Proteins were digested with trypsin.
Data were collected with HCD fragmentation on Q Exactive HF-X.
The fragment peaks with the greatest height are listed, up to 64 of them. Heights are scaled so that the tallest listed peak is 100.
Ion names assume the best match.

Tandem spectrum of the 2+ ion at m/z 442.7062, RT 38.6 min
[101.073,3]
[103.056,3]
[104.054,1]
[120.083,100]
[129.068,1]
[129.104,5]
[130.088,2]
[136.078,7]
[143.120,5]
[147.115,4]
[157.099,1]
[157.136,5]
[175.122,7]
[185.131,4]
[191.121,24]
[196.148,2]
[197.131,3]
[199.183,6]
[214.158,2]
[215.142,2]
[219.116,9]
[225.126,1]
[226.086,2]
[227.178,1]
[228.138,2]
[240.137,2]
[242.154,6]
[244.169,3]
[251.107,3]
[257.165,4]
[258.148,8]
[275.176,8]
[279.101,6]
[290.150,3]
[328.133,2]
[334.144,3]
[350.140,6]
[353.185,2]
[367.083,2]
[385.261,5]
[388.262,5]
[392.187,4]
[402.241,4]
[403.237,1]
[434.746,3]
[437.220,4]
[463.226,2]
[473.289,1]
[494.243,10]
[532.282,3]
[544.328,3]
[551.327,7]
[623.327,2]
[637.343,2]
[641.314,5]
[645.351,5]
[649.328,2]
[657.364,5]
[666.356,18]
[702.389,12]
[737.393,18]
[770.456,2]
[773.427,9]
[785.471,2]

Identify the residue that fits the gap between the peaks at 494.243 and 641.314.
The difference is 147.071, which corresponds to phenylalanine (F), residue mass 147.068.

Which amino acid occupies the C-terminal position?
The residue is arginine (R).

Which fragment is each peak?
- 120.083: imm. F
- 175.122: y1
- 226.086: b2-H2O
- 290.150: y2
- 437.220: y3
- 494.243: y4
- 641.314: y5

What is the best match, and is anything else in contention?
ENFGFDR, high

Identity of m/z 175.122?
Peak m/z 175.122 -> y1: the last residue (R), charge 1+.

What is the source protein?
Putative pre-16S rRNA nuclease (rsmF, A0A1D2KAB7, Brochothrix thermosphacta), residues 38 to 44.